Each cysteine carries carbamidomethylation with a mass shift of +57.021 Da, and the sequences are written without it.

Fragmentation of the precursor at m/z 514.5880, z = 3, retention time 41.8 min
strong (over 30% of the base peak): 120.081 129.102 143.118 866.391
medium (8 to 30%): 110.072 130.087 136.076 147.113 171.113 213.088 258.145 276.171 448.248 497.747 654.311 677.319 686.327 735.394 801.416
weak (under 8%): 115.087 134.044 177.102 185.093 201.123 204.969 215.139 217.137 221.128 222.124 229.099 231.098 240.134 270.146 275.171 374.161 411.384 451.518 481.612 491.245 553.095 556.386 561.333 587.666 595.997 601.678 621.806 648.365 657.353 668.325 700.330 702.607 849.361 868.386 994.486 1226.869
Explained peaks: 147.113 y1, 275.171 y2, 491.245 y4, 654.311 y5, 866.391 y7, 994.486 y8, 497.747 y8^2, 621.806 y10^2, 686.327 y11^2, 171.113 b2, 129.102 y1-H2O, 130.087 y1-NH3, 258.145 y2-NH3, 849.361 y7-NH3, 677.319 y11-H2O^2, 143.118 a2, 185.093 int PD-CO, 213.088 int PD, 231.098 int ET, 276.171 int FK, 120.081 Imm-F, 136.076 Imm-Y
Best hit: GLETFKPDYSEQK
Certainty: 0.99
Molecular formula: C69H104N16O24
Calculated mass: 1540.7409 Da
Backbone bonds with an ion: 8 of 12
Source protein: FMR1-interacting protein NUFIP2 (NUFIP2, Q7Z417)
Residues: 257-269
Stretches of unproven order: G1-L2, T4-F5, P7-D8, S10-E11

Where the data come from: Sample from Homo sapiens. Sample details: strain: U2OS; extract: His10-SUMO-2 conjugate purification (denaturing). Acquired with HCD fragmentation.